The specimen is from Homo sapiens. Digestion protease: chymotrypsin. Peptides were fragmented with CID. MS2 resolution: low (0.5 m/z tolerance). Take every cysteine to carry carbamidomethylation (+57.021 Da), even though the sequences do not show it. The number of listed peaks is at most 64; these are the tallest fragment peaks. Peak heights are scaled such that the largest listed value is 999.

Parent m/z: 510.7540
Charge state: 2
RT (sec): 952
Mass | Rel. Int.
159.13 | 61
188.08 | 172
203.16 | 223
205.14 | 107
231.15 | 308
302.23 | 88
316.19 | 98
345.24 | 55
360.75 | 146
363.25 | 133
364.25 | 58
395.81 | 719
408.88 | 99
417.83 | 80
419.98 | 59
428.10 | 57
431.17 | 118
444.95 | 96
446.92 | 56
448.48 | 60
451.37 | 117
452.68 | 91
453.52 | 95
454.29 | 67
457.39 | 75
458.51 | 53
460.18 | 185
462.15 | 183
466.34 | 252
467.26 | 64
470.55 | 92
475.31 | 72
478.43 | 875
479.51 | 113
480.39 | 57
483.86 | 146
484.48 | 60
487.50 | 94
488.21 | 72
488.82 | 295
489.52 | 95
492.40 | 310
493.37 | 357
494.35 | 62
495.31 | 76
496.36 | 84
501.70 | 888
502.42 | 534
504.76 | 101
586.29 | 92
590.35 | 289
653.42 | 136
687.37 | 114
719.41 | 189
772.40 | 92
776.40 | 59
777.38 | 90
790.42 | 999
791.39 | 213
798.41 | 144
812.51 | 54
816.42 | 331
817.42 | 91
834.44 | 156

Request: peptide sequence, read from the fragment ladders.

Precursor: m/z 510.7540; charge: 2+; neutral mass: 1019.493 Da.

Stepping through the y ions from the C-terminus, beginning from water plus a proton (19.018):
y1 205.14: +186.12 = W
y3 462.15: +257.01 = perhaps A + W, or C(+57.02) + P, or E + K/Q, or R + T (order unknown)
y4 590.35: +128.20 = K/Q
y5 719.41: +129.06 = E
y6 790.42: +71.01 = A
From the final y ion to the whole peptide (MH+): 230.08 = perhaps D + D, or E + T, or M + V (order unknown)

Series: b; read from: N-terminus; start: a proton (1.007):
b2 231.15: +230.14 = perhaps D + D, or E + T, or M + V (order unknown)
b3 302.23: +71.08 = A
b4 431.17: +128.94 = E
b6 687.37: +256.20 = a gap consistent with K/Q + K/Q
b7 816.42: +129.05 = E
What is left from the last b ion to MH+ less water: 186.07 = W

From b 687.37, y 462.15 and the neutral mass: 128.01 = K/Q

Result: [230.14 Da]AE(K/Q)(K/Q)EW, incomplete where a mass is shown.

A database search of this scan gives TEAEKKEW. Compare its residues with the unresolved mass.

- TE: calculated 230.090, observed 230.14
Peptide mass: 1019.492 Da (calculated).

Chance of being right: 0.99
Labelled peaks:
205.14	y1
462.15	y3
590.35	y4
719.41	y5
790.42	y6
395.81	y6++
231.15	b2
302.23	b3
431.17	b4
687.37	b6
816.42	b7
408.88	b7++
772.40	y6-H2O
798.41	b7-H2O
203.16	a2
501.70	prec-H2O++
159.13	imm. W
791.39	y6 iso1
817.42	b7 iso1